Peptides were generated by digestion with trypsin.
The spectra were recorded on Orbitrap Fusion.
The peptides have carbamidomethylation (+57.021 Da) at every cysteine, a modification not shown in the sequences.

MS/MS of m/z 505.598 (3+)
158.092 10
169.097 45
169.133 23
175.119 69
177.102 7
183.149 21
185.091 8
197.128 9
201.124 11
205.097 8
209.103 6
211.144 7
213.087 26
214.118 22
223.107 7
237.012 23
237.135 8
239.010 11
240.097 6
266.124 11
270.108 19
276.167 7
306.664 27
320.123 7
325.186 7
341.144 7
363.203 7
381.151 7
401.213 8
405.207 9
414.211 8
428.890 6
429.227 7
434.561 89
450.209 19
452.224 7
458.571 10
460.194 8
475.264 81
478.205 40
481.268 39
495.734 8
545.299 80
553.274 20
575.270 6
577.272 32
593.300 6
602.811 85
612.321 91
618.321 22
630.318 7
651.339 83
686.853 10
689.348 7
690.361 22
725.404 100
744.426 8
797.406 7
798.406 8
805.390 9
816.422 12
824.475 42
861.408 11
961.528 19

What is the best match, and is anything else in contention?
AAAPDGAHVLHGSGVR
Probability: 99%
Runners-up: none in contention

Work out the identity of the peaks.
725.404 is y7 | 612.321 is y6 | 434.561 is y13+++ | 602.811 is y12++ | 651.339 is y13++ | 475.264 is y5 | 545.299 is y11++ | 175.119 is y1 | 169.097 is int AP | 824.475 is y8 | 478.205 is int PDGAH | 481.268 is y9++ | 577.272 is int PDGAHV | 306.664 is y6++ | 213.087 is int PD | 214.118 is b3 | 961.528 is y9 | 270.108 is int PDG | 266.124 is int GAH | 158.092 is y1-NH3 | 686.853 is y14++ | 237.135 is int HV | 401.213 is y4-NH3 | 185.091 is int PD-CO | 381.151 is int DGAH | 341.144 is int APDG | 363.203 is y7++ | 209.103 is int AH